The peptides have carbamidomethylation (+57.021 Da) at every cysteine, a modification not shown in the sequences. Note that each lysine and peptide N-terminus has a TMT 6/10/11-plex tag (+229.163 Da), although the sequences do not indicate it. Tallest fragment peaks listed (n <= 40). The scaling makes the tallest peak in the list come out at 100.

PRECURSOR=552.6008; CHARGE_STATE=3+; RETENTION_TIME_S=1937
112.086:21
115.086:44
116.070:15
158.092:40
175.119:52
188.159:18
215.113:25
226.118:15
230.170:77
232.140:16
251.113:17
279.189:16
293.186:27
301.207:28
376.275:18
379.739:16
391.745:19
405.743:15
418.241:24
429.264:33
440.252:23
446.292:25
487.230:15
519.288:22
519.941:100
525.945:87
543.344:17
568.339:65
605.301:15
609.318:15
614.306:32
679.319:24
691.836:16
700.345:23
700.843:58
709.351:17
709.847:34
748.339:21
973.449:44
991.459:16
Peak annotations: y1+ (175.12); y2+ (232.14); y4+ (418.24); y5+ (519.29); y6+ (679.32); b1+ (301.21); b2+ (429.26); b3++ (293.19); b5++ (405.74); y1-NH3+ (158.09); y2-NH3+ (215.11); y7-H3PO4+ (748.34); y9-H3PO4+ (973.45); y9-H3PO4++ (487.23); b3-NH3+ (568.34); b6-H3PO4++ (440.25); b9-H3PO4++ (614.31); prec-H3PO4+++ (519.94); internal-PQ (226.12); immonium R-NH3 (112.09); cleaved tag (230.17)
Putative peptide: AQRPQS[Phospho]CTSVGR
Certainty: 99%
Other candidates: none in contention
Formula: C60[13C]4H112N22[15N]O24PS; Error: -0.5 ppm; Share of listed intensity explained: 60%; Bonds covered: 9 of 11; Protein match: G2 and S phase-expressed protein 1 (GTSE1, Q9NYZ3); Protein positions: 491-502; Precursor neutral mass: 1654.781 Da; Order not fixed by the main ion series: P4-Q5, S9-V10

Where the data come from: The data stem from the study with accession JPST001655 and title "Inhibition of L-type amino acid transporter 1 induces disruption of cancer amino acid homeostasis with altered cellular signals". The sample derives from Homo sapiens. Sample conditions: material: biliary tract cancer cells; strain: KKU-055; time: 30 min; extract: Fe(III)-IMAC phosphopeptide enrichment. The digest was prepared with trypsin. The instrument was Q Exactive.